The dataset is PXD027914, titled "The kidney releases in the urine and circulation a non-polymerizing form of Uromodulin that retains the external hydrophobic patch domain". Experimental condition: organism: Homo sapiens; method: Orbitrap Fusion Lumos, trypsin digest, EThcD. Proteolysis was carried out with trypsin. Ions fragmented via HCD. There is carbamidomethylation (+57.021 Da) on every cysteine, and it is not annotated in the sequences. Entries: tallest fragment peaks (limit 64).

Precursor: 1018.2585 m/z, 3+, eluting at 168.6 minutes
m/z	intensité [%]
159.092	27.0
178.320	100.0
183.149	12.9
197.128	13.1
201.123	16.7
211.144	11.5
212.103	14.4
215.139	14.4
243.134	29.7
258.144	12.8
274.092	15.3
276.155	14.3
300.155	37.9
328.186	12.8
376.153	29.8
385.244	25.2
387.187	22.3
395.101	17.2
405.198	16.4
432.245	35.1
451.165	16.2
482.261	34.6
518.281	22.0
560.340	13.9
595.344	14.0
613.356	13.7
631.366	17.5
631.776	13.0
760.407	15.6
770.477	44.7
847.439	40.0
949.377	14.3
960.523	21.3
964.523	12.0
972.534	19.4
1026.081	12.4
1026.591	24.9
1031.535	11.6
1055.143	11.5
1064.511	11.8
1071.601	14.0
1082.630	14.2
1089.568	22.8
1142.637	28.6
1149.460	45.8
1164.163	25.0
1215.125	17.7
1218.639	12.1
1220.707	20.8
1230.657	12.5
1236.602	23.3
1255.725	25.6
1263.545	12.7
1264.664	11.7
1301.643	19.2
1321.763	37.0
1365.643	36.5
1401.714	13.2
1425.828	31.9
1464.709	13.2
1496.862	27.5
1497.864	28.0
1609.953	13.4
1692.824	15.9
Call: LEGISIIYLAVDGVLAGLLAVSDPIKPTSK (99%)
Formula: C141H238N32O42; Precursor mass error: +2.1 ppm; Explained intensity: 40%; Bonds covered: 16 of 29; Neutral mass: 3051.754 Da; Stretches of unproven order: L1-E2, I4-I6, A10-V14, G17-L18, S22-D23, P24-I25, P27-K30
Annotation: a2 (215.139), b2 (243.134), GIS internal (258.144), b3 (300.155), EGIS internal (387.187), y4 (432.245), b5-H2O (482.261), y5 (560.340), b6-H2O (595.344), b6 (613.356), y7 (770.477), y9 (972.534), y21(2+) (1026.081), y21(2+)+i (1026.591), y10 (1071.601), y22(2+) (1082.630), y11 (1142.637), y23(2+) (1164.163), y24(2+) (1220.707), y12 (1255.725), y14 (1425.828), y15 (1496.862), y15+i (1497.864), y16 (1609.953)